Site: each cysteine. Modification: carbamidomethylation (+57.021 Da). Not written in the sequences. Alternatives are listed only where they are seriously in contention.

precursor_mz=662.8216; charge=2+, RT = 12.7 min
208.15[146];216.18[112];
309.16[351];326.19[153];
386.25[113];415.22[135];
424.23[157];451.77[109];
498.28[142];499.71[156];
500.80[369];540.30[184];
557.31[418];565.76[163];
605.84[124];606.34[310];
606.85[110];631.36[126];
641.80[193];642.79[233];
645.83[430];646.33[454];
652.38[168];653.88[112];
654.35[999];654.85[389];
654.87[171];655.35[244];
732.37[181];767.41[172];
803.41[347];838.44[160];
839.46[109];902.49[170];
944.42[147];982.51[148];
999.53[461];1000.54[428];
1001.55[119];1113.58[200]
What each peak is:
y4	498.28
y6	732.37
y7	803.41
y8	902.49
y8^2	451.77
y9	999.53
y10	1113.58
y10^2	557.31
y11^2	605.84
b3	326.19
y9-17	982.51
b3-17	309.16
a7	652.38
parent-18^2	653.88
Shortlist:
* NPNPVASFEGHR - confident, 99%
Modified residues: none; Theoretical neutral mass: 1323.6320 Da; Taxon: Saccharomyces cerevisiae; Neutral mass: 1323.629 Da; Cleavage: one end was not made by the enzyme; Stretches of unproven order: S7-F8, E9-R12

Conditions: The biological source of the sample is Saccharomyces cerevisiae. Vacuoles isolated from stationary-phase yeast cells; label-free LC-MS/MS acquired on Orbitrap Eclipse and timsTOF Pro for cross-validation. Experimental condition: strain: BY4741; material: isolated vacuoles; genotype: vps35 deletion; time: stationary phase. Peptides were produced with trypsin as the protease. Fragments were measured at unit resolution, so match them within 0.5 m/z.